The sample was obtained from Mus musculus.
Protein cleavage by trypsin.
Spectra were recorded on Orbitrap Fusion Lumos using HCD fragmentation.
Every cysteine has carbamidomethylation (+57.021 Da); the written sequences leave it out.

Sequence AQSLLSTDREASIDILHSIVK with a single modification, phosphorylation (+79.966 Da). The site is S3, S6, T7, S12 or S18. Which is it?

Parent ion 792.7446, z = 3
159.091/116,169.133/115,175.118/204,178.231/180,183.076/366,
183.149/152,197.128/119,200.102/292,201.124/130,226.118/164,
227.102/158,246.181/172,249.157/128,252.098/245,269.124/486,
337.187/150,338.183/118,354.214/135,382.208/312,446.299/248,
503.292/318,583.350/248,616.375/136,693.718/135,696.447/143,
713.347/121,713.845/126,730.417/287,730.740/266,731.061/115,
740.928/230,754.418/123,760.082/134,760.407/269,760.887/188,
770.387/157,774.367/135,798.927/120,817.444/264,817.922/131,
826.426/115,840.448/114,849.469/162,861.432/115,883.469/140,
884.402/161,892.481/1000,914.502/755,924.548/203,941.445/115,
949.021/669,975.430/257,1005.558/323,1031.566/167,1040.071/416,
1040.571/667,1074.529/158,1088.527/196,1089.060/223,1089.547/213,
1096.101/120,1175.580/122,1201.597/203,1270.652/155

S3, not S6, is consistent with y16++ at 892.481, y17++ at 949.021 and y18++ at 1005.558. Ion evidence (y16++ at 892.481, y17++ at 949.021 and y18++ at 1005.558) fits S3, not T7. The fragment evidence, y16++ at 892.481, y17++ at 949.021 and y18++ at 1005.558, agrees with S3 but not with S12. S3 carries the modification: AQS[Phospho]LLSTDREASIDILHSIVK.

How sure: 99%
Peaks accounted for: b2-NH3 = 183.08, b2 = 200.10, y2 = 246.18, b3-H3PO4 = 269.12, internal LHS = 338.18, b4-H3PO4 = 382.21, y4 = 446.30, y5 = 583.35, y6 = 696.45, y13++ = 740.93, parent-H3PO4+++ = 760.08, y15-NH3++ = 840.45, y16-H2O++ = 883.47, y16++ = 892.48, y8 = 924.55, y17++ = 949.02, y18++ = 1005.56, y19-H3PO4++ = 1040.07, y19-H3PO4++ 13C = 1040.57, y19++ = 1089.06
Looks chimeric with: SKNYEFMWNPHLGYILTCPSNLGTGLR (4+), giving y1 = 175.12, y5 = 503.29, y6 = 616.38, y7 = 730.42, y9 = 914.50, y10 = 1074.53, y11 = 1175.58